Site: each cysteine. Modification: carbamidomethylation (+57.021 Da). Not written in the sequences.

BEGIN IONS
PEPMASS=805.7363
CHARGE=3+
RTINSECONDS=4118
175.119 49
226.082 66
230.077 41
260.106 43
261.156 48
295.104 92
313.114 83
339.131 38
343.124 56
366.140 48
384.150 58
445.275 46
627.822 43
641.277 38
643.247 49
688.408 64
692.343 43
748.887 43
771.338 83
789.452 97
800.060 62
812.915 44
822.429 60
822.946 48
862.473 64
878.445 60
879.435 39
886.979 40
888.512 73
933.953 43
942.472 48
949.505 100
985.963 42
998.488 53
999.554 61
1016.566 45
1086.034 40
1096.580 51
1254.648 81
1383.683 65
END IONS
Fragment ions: y2 = 261.16 | y4 = 445.28 | y6 = 688.41 | y8 = 888.51 | y9 = 1016.57 | y15++ = 822.43 | b2 = 230.08 | b17++ = 985.96 | y9-NH3 = 999.55 | prec-NH3+++ = 800.06
Top hit: [Carbamyl]-ADNYHKPDQSTVQSLKDIANK - 0.35

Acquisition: Species of origin: Nematostella vectensis. The protease used was trypsin. Peptides were fragmented with HCD and the spectra were recorded on Q Exactive.